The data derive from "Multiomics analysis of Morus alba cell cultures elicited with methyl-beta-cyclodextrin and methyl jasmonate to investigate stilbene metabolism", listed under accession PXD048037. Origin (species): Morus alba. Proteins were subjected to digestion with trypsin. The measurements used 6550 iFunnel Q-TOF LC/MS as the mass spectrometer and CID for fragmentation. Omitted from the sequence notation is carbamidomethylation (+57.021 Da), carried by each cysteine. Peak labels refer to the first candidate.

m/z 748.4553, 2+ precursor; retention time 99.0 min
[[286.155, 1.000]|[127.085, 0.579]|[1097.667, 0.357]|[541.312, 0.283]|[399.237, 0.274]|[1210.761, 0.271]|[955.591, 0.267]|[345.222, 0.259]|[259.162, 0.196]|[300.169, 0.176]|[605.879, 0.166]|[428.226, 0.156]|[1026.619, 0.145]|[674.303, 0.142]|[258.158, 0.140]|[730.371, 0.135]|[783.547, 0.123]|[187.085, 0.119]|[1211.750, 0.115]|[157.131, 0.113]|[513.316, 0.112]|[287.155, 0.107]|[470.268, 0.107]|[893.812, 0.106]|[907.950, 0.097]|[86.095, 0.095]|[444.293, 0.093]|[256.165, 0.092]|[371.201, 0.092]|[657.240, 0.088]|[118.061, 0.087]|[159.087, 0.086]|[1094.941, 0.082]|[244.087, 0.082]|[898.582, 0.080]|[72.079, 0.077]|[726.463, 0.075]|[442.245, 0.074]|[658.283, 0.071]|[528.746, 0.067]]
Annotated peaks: y3 +GLR (345.222), y4 +V (444.293), y7 +IIL (783.547), y8 +D (898.582), y9 +G (955.591), y10 +A (1026.619), y11 +A (1097.667), y12 +I (1210.761), y12++ (605.879), b2 +VW (286.155), b3 +I (399.237), b4 +A (470.268), b5 +A (541.312), a2 (258.158), a5 (513.316), int(IAA) (256.165), int(WI) (300.169), int(WIAA) (442.245), imm. V (72.079), imm. L/I (86.095)
Best match: VWIAAGDIILVGLR
How sure: 99%
Modifications: none
Theoretical neutral mass: 1494.8922 Da
Precursor mass error: +2.5 ppm
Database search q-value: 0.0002
Protein: Eukaryotic translation initiation factor 4C (L484_004042, W9RA44)
Residues: 69-82
Measured neutral mass: 1494.896 Da
Stretches of unproven order: V1-W2, G12-R14